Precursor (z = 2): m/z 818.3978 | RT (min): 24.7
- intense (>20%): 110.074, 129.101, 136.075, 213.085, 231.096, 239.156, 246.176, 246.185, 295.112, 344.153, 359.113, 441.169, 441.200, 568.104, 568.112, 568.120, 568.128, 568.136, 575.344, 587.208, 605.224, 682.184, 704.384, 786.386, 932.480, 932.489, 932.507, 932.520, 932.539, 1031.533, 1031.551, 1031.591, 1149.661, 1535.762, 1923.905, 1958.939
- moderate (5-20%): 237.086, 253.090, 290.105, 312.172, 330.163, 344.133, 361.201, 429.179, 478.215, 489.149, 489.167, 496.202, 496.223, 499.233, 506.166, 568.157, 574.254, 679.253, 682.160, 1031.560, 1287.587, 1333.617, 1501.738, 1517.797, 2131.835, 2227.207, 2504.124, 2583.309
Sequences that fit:
  VDENM(ox)VIDETLDVK	confident, 99%
Modifications: oxidation on M5 | Error: +6.2 ppm | Matched intensity: 20% | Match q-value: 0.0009 | Source protein: Amyloid beta precursor like protein 2 (APLP2, Q06481) | Protein's organism: Homo sapiens
Labelled peaks: [(129.101, "y1-18"), (246.185, "y2"), (344.153, "b3"), (361.201, "y3"), (441.169, "b4-17"), (575.344, "y5"), (587.208, "b5-18"), (605.224, "b5"), (704.384, "y6"), (786.386, "precursor-64(2+)"), (932.489, "y8"), (1031.560, "y9")]

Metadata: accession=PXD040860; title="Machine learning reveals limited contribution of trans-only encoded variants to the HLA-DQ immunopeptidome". The sample was sourced from Homo sapiens. Recorded for this sample: run type: fraction series; strain: IHW09063; material: HLA-homozygous B lymphoblastoid cells; medium: RPMI with 15% fetal bovine serum and sodium pyruvate; extract: HLA-DQ-bound peptides (SPVL3 antibody affinity eluate); fraction: RP-HPLC fraction 23. Prep note: protease digestion skipped. For these measurements the instrument was TripleTOF 5600.